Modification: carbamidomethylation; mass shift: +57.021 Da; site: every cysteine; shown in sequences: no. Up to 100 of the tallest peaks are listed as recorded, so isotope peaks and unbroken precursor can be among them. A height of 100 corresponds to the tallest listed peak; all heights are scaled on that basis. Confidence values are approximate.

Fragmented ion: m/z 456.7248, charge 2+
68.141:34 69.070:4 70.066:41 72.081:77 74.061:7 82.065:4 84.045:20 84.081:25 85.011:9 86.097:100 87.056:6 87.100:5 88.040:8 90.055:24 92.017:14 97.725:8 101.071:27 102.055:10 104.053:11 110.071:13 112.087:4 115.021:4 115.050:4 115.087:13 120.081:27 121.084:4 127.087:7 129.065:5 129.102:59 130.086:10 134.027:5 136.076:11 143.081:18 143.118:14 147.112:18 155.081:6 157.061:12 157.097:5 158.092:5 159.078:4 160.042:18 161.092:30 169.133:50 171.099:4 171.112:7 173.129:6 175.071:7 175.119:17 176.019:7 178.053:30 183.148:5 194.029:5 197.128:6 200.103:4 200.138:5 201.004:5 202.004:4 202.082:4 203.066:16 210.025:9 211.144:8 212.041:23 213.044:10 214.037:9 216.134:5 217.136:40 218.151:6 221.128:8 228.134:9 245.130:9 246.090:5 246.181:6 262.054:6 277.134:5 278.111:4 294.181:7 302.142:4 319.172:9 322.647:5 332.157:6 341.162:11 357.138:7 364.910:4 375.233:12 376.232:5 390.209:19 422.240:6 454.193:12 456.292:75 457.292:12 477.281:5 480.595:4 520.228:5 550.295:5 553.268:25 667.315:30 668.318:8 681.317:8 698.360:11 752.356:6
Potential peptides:
#1 SDGPPVQAAA [confident, 99%]
Formula: C38H61N11O15 | Monoisotopic mass: 911.4349 Da | Error: +0.2 ppm
Peak identities: 72.081 is imm. V | 70.066 is imm. P | 161.092 is y(2) | 101.071 is imm. Q | 90.055 is y(1) | 84.045 is imm. Q-NH3 | 143.081 is y(2)-H2O | 203.066 is b(2) | 454.193 is b(5) | 681.317 is b(7) | 88.040 is imm. D | 175.071 is a(2) | 357.138 is b(4) | 752.356 is b(8)

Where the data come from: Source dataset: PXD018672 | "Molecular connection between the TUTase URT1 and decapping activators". Organism: Arabidopsis thaliana. Digestion: trypsin.